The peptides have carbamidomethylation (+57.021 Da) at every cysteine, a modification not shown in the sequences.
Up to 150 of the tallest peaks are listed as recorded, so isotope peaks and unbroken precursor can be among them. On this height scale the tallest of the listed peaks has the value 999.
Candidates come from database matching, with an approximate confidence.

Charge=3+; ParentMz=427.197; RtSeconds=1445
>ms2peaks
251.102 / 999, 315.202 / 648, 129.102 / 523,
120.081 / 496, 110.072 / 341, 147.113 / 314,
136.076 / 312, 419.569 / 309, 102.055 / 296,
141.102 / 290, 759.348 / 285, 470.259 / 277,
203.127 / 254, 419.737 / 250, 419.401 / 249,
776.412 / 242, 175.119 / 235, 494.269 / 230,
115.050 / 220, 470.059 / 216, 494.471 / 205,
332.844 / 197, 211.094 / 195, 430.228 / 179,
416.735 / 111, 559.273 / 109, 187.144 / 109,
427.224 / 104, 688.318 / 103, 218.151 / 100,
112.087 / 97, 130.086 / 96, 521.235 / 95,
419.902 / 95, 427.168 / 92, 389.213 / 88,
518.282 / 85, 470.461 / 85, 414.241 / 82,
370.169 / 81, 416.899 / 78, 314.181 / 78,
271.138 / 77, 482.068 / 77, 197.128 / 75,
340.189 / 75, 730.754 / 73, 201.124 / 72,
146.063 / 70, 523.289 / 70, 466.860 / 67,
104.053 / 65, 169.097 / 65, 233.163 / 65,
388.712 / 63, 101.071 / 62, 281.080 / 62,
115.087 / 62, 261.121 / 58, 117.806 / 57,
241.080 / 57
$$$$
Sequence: DYK[GG]AEEDPAK, probability 99%
Elemental formula: C54H82N14O22; Theoretical neutral mass: 1278.5728 Da; Explained intensity: 39%; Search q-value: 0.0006; From protein: Phosphatidylinositol transfer protein alpha isoform (Pitpna, P53810); Organism: Mus musculus; Measured neutral mass: 1278.569 Da
Assignments: imm E = 102.055, y1-H2O+ = 129.102, y1-NH3+ = 130.086, imm Y = 136.076, y1+ = 147.113, y2-NH3+ = 201.124, y2+ = 218.151, a2+ = 251.102, b3++ = 261.121, y3+ = 315.202, y4+ = 430.228, b3+ = 521.235, y5+ = 559.273, y6+ = 688.318, y7+ = 759.348

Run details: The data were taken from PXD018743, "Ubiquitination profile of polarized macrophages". Organism of origin: Mus musculus. Protease used: trypsin. Instrument used: Q Exactive. Fragmentation used: HCD.